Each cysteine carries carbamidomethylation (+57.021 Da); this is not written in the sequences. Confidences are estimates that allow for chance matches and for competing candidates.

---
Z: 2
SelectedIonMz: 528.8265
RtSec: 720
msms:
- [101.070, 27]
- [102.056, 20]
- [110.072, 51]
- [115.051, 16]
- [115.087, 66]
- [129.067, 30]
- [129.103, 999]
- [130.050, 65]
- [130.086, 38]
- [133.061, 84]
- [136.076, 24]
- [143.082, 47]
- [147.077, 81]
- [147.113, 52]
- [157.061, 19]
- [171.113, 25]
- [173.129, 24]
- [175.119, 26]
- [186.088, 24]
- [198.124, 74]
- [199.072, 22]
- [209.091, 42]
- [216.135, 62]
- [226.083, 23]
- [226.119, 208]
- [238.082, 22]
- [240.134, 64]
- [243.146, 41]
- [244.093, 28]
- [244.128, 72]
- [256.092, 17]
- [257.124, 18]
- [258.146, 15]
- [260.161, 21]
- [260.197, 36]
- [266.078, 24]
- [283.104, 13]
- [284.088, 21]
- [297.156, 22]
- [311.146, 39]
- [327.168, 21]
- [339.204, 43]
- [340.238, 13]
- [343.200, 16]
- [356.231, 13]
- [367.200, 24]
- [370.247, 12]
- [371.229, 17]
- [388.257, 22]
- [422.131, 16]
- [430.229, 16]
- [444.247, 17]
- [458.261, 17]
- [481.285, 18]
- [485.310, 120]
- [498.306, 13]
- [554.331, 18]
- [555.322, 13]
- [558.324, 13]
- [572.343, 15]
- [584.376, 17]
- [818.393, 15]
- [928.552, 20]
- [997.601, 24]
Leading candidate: KSEKVPQLK
Probability: 99%
Precursor error: +4.3 ppm; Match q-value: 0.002; Protein's organism: Pseudomonas aeruginosa; Residues whose order the peaks leave open: E3-K4
Peak annotations:
129.103: y1-H2O
485.310: y4
198.124: b2-H2O
216.135: b2
147.113: y1
130.086: y1-NH3
260.197: y2
101.070: Imm-Q
388.257: y3
327.168: b3-H2O
928.552: y8
102.056: Imm-E
554.331: b5-H2O
584.376: y5
371.229: y3-NH3
572.343: b5
555.322: b5-NH3
370.247: y3-H2O

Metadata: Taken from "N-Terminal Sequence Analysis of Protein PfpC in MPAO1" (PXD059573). The specimen is from Pseudomonas aeruginosa PAO1. The sample: strain: MPAO1; extract: in-gel protease digest. Proteins were proteolysed with chymotrypsin. Source instrument: Q Exactive HF.